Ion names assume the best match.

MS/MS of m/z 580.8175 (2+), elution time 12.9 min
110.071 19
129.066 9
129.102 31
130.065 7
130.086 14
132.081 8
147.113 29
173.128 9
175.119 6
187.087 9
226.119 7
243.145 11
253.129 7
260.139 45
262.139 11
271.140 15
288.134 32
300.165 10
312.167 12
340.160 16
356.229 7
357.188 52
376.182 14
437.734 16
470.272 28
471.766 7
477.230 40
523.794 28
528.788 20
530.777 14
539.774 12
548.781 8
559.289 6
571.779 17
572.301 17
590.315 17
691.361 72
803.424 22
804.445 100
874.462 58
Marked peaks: 804.45 is y7, 691.36 is y6, 357.19 is b2, 477.23 is y4, 129.10 is y1-H2O, 147.11 is y1, 523.79 is y8²⁺, 470.27 is b3, 590.32 is y5, 572.30 is parent-NH3²⁺, 340.16 is b2-NH3, 376.18 is y3, 130.09 is y1-NH3, 262.14 is y2, 356.23 is internal K(+114.04)I
Assignment: NK(+114.04)ITITNDK (confidence 0.99)
PTMs: a diglycine remnant of ubiquitin on K2
Elemental formula: C48H85N15O18
Monoisotopic mass: 1159.6197 Da
Precursor error: +0.6 ppm
Matched intensity: 55%
Cleavages seen: 8 of 8

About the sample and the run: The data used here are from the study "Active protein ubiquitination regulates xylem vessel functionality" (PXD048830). Origin (species): Arabidopsis thaliana. Sample conditions: material: seedling; treatment: dexamethasone (DEX); dose: 10 uM; time: 6 h; medium: Murashige and Skoog medium; extract: ubiquitin remnant (K-ε-GG) peptide immunoprecipitation. Protease: trypsin. Peptides were fragmented with HCD and the spectra were recorded on Q Exactive Plus.